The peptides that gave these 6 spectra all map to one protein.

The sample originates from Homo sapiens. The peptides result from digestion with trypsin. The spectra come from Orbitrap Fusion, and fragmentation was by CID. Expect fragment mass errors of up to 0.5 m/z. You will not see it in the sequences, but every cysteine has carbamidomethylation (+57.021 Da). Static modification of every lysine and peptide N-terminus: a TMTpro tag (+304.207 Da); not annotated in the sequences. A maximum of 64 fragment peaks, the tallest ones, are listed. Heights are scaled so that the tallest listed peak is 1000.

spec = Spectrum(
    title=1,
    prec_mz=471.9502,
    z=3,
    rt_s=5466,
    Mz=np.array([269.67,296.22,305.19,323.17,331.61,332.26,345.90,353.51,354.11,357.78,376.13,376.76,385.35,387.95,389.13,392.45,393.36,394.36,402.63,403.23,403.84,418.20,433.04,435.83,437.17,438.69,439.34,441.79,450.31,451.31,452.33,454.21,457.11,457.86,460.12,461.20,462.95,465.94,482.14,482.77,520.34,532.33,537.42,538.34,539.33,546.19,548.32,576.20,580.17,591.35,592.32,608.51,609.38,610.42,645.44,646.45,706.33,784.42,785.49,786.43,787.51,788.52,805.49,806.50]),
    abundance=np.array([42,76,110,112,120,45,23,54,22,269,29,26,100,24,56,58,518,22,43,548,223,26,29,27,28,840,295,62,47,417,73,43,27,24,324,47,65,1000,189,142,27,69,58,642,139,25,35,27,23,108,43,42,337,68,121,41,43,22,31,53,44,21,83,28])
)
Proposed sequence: VQLCASK, 98%
Peak annotations: 451.31 (y1); 538.34 (y2); 609.38 (y3); 305.19 (y3^2); 385.35 (y4^2); 441.79 (y5^2); 532.33 (b2); 645.44 (b3); 323.17 (b3^2); 805.49 (b4); 403.23 (b4^2); 438.69 (b5^2); 482.14 (b6^2); 520.34 (y2-18); 591.35 (y3-18); 465.94 (precursor-18^3); 452.33 (y1 13C); 539.33 (y2 13C); 610.42 (y3 13C); 646.45 (b3 13C); 806.50 (b4 13C)

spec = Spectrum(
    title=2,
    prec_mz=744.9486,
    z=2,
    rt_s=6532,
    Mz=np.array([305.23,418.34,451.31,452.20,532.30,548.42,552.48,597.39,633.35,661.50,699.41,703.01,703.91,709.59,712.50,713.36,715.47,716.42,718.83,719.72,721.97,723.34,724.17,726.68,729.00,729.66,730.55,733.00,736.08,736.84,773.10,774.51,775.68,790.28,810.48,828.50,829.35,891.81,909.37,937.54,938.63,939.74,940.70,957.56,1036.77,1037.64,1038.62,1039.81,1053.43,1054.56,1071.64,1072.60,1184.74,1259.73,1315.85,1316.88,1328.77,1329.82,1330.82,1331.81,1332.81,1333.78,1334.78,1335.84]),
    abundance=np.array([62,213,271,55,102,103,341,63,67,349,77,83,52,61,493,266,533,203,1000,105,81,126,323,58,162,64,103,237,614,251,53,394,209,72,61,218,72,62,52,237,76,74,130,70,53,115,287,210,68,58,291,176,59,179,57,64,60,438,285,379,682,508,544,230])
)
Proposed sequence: LNEIYTK, 99%
Peak annotations: 451.31 (y1); 552.48 (y2); 715.47 (y3); 828.50 (y4); 957.56 (y5); 1071.64 (y6); 418.34 (b1); 532.30 (b2); 661.50 (b3); 774.51 (b4); 937.54 (b5); 1038.62 (b6); 810.48 (y4-18); 633.35 (a3); 736.08 (precursor-18^2); 452.20 (y1 13C); 716.42 (y3 13C); 775.68 (b4 13C); 829.35 (y4 13C); 938.63 (b5 13C); 1039.81 (b6 13C); 1072.60 (y6 13C)

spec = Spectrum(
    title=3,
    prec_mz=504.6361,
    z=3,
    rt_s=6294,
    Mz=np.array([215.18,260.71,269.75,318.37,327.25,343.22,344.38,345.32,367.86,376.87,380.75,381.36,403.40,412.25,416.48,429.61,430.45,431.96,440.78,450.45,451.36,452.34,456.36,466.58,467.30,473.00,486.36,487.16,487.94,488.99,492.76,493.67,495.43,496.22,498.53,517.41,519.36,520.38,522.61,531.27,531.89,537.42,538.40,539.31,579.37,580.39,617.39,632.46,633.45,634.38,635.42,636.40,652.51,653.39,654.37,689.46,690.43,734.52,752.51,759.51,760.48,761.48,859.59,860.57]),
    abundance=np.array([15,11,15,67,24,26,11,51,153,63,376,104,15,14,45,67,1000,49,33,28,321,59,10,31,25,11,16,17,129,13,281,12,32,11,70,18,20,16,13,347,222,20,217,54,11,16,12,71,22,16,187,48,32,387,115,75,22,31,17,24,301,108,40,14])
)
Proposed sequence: DVIGAVDSK, 99%
Peak annotations: 451.36 (y1); 538.40 (y2); 653.39 (y3); 327.25 (y3^2); 752.51 (y4); 376.87 (y4^2); 440.78 (y6^2); 632.46 (b3); 689.46 (b4); 345.32 (b4^2); 760.48 (b5); 380.75 (b5^2); 859.59 (b6); 430.45 (b6^2); 487.94 (b7^2); 531.27 (b8^2); 635.42 (y3-18); 734.52 (y4-18); 367.86 (y4-18^2); 452.34 (y1 13C); 539.31 (y2 13C); 633.45 (b3 13C); 654.37 (y3 13C); 690.43 (b4 13C); 761.48 (b5 13C); 860.57 (b6 13C)

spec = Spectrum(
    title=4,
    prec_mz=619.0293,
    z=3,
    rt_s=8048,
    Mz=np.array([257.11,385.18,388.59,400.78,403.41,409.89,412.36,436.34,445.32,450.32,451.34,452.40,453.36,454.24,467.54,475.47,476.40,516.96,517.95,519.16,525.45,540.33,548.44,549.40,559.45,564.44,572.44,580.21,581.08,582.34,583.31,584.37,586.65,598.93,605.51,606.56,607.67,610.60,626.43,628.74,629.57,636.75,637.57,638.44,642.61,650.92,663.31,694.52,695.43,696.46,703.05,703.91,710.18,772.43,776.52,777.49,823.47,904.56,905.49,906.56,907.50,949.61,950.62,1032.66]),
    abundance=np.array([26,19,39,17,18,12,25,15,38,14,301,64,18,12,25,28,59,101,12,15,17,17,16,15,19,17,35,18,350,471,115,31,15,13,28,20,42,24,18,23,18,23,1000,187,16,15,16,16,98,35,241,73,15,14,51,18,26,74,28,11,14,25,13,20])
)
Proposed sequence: LMNIQQQLMK, 99%
Peak annotations: 451.34 (y1); 582.34 (y2); 695.43 (y3); 823.47 (y4); 412.36 (y4^2); 476.40 (y5^2); 776.52 (b4); 904.56 (b5); 516.96 (b6^2); 581.08 (b7^2); 637.57 (b8^2); 703.05 (b9^2); 452.40 (y1 13C); 583.31 (y2 13C); 696.46 (y3 13C); 777.49 (b4 13C); 905.49 (b5 13C)

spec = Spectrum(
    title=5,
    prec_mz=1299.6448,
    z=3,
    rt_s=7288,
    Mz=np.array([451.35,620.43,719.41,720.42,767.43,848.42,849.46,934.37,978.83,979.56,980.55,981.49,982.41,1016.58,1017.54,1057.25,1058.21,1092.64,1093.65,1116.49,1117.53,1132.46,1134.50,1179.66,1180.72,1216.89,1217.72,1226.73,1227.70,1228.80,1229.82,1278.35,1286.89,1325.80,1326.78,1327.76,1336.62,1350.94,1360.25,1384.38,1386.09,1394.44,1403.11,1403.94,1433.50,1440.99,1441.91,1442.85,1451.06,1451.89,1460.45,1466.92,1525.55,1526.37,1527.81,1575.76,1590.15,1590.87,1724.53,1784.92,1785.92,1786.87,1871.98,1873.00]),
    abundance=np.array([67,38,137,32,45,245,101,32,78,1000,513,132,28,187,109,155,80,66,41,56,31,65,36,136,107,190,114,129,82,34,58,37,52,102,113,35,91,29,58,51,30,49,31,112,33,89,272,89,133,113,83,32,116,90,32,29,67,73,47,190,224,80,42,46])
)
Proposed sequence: GEEVEPAPIVDSGTVSDQDSCLQSLPDCGVK, 99%
Peak annotations: 451.35 (y1); 767.43 (y4); 979.56 (y6); 1092.64 (y7); 1179.66 (y8); 1057.25 (y16^2); 1336.62 (y22^2); 1525.55 (y26^2); 620.43 (b3); 719.41 (b4); 848.42 (b5); 1016.58 (b7); 1226.73 (b9); 1325.80 (b10); 1527.81 (b12); 1784.92 (b15); 1871.98 (b16); 1403.11 (b24^2); 720.42 (b4 13C); 849.46 (b5 13C); 980.55 (y6 13C); 1017.54 (b7 13C); 1093.65 (y7 13C); 1180.72 (y8 13C); 1227.70 (b9 13C); 1785.92 (b15 13C); 1873.00 (b16 13C)

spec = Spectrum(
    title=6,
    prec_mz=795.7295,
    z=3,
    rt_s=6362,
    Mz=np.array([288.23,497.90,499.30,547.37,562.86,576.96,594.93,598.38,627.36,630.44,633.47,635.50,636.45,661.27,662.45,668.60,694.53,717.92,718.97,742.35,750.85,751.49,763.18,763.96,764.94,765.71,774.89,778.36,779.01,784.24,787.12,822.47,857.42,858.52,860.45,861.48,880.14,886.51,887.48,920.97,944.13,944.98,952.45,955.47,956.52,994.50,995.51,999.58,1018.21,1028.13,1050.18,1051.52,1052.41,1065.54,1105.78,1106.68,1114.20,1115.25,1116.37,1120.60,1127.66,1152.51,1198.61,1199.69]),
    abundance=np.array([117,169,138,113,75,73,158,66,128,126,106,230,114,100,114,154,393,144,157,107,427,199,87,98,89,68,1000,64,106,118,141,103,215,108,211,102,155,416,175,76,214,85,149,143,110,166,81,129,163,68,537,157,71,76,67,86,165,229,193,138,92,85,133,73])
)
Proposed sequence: ELPTDMELSAHDDGAPAGVR, 99%
Peak annotations: 499.30 (y5); 627.36 (y7); 742.35 (y8); 857.42 (y9); 994.50 (y10); 497.90 (y10^2); 1065.54 (y11); 1152.51 (y12); 576.96 (y12^2); 633.47 (y13^2); 547.37 (b2); 860.45 (b5); 1120.60 (b7); 822.47 (b12^2); 880.14 (b13^2); 944.13 (b15^2); 1028.13 (b17^2); 858.52 (y9 13C); 861.48 (b5 13C); 995.51 (y10 13C)

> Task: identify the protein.
A-kinase anchor protein 13 (AKAP13, Q12802).